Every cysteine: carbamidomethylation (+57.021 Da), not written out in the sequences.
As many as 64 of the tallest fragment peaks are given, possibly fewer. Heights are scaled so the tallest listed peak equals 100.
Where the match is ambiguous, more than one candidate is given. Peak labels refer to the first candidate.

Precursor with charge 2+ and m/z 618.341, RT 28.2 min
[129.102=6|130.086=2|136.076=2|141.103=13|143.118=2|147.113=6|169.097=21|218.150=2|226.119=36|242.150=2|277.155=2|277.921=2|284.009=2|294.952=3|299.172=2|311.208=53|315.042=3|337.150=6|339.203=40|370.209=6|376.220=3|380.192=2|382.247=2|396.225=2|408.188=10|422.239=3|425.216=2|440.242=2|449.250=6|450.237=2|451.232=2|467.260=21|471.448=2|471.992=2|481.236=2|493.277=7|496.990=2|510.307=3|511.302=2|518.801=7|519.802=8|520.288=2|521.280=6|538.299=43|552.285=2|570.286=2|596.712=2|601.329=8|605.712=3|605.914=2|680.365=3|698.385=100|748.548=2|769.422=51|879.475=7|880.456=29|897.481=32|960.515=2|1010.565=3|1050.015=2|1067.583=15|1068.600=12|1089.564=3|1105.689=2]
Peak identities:
  147.113 y1 +K
  218.150 y2 +A
  376.220 y4 +SA
  601.329 y6 +PQ
  698.385 y7 +P
  769.422 y8 +A
  897.481 y9 +Q
  1010.565 y10 +I
  1067.583 y11 +G
  169.097 b2 +PA
  226.119 b3 +G
  339.203 b4 +I
  467.260 b5 +Q
  538.299 b6 +A
  1089.564 b12
  129.102 y1-H2O
  130.086 y1-NH3
  879.475 y9-H2O
  880.456 y9-NH3
  440.242 y9-H2O^2
  450.237 b5-NH3
  520.288 b6-H2O
  141.103 a2
  311.208 a4
  510.307 a6
  242.150 internal-IQ
  299.172 internal-GIQ
  370.209 internal-AGIQ
Peptide matches:
- PAGIQAPPQSAAK (99%)
Chemical formula: C54H90N16O17 | Monoisotopic mass: 1234.6670 Da | Backbone bonds with an ion: 9 of 12

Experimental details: The sample derives from Homo sapiens. Fragmented using HCD.